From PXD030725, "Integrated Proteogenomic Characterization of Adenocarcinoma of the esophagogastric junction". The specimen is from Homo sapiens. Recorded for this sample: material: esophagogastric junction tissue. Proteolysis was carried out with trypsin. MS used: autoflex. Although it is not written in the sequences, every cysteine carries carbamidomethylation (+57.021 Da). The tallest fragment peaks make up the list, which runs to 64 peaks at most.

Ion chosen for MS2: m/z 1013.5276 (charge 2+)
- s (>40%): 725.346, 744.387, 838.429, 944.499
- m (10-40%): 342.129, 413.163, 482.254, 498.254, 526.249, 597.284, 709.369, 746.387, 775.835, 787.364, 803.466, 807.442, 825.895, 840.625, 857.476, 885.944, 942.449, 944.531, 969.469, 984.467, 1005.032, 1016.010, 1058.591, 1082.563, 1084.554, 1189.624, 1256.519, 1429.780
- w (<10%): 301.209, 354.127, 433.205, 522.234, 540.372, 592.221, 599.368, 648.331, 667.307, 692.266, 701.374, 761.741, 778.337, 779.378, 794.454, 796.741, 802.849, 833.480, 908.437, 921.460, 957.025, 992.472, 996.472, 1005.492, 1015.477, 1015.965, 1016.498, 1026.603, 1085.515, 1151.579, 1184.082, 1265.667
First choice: DPEALAQLMLSIPLTNDGK
Match confidence: confident, 99%
Calculated monoisotopic mass: 2025.0452 Da; Precursor error: -2.3 ppm; Intensity explained: 52%; Bonds covered: 11 of 18; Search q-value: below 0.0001; Protein: DCC-interacting protein 13-beta (APPL2, Q8NEU8); Position in protein: 621-639; Taxon: Homo sapiens; Neutral mass: 2025.041 Da; Order taken from the database: D1-E3, P13-T15, N16-K19
Ion assignments:
b3 342.129
b4 413.163
y4 433.205
a5 498.254
b5 526.249
b6 597.284
b7 725.346
y7 744.387
y15++ 807.442
b8 838.429
y8 857.476
y9 944.499
b9 969.469
prec-NH3++ 1005.032
b10 1082.563
b11-H2O 1151.579
b12-NH3 1265.667
y13 1429.780